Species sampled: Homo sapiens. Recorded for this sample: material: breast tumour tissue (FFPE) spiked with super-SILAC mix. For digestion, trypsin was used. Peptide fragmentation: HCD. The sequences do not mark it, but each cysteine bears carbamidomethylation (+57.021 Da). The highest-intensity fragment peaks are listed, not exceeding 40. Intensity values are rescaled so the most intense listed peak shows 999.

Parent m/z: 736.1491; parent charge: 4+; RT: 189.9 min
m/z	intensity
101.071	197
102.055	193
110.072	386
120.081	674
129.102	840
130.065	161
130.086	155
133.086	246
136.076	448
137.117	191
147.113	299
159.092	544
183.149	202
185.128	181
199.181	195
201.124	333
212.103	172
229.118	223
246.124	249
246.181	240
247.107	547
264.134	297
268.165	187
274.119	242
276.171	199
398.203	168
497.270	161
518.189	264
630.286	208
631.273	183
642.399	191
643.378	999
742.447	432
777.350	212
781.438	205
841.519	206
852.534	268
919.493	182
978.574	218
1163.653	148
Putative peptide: QYEGGIFKIASWADLVNAHVVPGSGVVK
Est. probability: 0.90
Could also be: none close
Modifications: none
Chemical formula: C136H209N35O38
Monoisotopic mass: 2940.5498 Da
Precursor mass error: +5.9 ppm
Intensity explained: 76%
Protein's organism: Homo sapiens
Order taken from the database: Q1-W12, A13-V16, N17-A18, P22-V26
Peak identities: 643.378: y7; 129.102: y1-18; 120.081: F immonium; 159.092: W immonium; 136.076: Y immonium; 742.447: y8; 110.072: H immonium; 201.124: int. DL-28; 147.113: y1; 264.134: a2; 518.189: b5-17; 274.119: b2-18; 246.181: y2; 229.118: int. DL; 978.574: y10; 777.350: b7-18; 630.286: b6-18; 841.519: y9; 781.438: y16(2+); 276.171: int. FK; 101.071: a1; 102.055: E immonium; 631.273: b6-17; 185.128: int. IA; 398.203: int. PGSGV; 497.270: int. PGSGVV; 130.086: y1-17; 1163.653: y12